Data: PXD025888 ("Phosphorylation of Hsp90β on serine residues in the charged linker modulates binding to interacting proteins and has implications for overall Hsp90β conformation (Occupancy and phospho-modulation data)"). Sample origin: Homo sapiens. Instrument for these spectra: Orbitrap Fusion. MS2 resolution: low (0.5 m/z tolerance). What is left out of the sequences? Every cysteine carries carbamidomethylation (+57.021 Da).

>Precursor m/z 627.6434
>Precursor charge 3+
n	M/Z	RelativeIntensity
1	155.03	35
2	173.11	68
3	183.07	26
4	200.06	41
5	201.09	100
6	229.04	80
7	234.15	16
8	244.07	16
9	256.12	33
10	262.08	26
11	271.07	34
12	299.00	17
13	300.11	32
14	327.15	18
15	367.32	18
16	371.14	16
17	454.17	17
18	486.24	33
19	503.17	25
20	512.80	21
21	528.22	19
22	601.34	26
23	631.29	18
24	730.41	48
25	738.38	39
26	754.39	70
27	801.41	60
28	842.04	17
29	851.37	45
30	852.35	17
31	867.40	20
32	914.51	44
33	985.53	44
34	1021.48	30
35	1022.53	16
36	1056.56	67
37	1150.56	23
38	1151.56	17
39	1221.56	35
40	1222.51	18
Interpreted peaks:
155.03,y1
201.09,a2
229.04,b2
244.07,y4²⁺
256.12,y2
300.11,b3
371.14,a4
486.24,y4
528.22,y14³⁺
601.34,y5
738.38,y6
851.37,y7
852.35,y7 13C
1021.48,y9
1022.53,y9 13C
1150.56,y10
1151.56,y10 13C
1221.56,y11
1222.51,y11 13C
Top hit: VEAVNM(ox)AEGIIHDTETK(+8)
Reliability: 99%
Mods: oxidation on M6 and a heavy SILAC label on K17 | Formula: C72[13C]6H129N19[15N]2O30S | Precursor error: +0.4 ppm | Source protein: Stress-70 protein, mitochondrial (HSPA9, P38646) | Protein's organism: Homo sapiens | Precursor neutral mass: 1879.908 Da | Order taken from the database: V1-E2, V4-M6, G9-I10, T14-E15